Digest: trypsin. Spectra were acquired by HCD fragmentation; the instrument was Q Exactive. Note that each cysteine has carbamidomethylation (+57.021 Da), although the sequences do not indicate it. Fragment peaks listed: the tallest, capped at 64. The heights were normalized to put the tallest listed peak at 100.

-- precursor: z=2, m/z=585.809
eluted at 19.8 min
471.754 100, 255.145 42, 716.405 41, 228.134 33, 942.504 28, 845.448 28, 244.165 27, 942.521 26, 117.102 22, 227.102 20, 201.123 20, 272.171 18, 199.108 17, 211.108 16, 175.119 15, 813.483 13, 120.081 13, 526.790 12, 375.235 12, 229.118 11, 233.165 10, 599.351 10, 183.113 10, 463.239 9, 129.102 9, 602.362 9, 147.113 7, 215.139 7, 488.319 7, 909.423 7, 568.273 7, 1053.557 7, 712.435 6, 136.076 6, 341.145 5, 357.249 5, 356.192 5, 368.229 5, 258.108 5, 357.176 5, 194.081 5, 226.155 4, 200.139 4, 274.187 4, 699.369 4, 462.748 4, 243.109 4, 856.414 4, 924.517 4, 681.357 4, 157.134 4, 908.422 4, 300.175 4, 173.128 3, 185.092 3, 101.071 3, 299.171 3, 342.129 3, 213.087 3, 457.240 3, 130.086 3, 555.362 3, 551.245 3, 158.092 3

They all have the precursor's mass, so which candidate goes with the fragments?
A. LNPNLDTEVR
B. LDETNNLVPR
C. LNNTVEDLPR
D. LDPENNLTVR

Result: D, LDPENNLTVR. Count the b and y ions that match: 3 for A, 5 for B, 3 for C and 10 for D.

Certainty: confident
Ion assignments: 471.754 [y8^2]; 716.405 [y6]; 228.134 [int. NL]; 942.504 [y8]; 845.448 [y7]; 227.102 [int. PE]; 201.123 [a2]; 199.108 [int. PE-CO]; 211.108 [b2-H2O]; 175.119 [y1]; 375.235 [y3]; 229.118 [b2]; 463.239 [y8-NH3^2]; 602.362 [y5]; 215.139 [int. LT]; 488.319 [y4]; 568.273 [int. PENNL]; 341.145 [int. PEN]; 200.139 [int. NL-CO]; 274.187 [y2]; 462.748 [y8-H2O^2]; 185.092 [int. DP-CO]; 342.129 [int. DPE]; 213.087 [int. DP]; 551.245 [b5-H2O]; 158.092 [y1-NH3]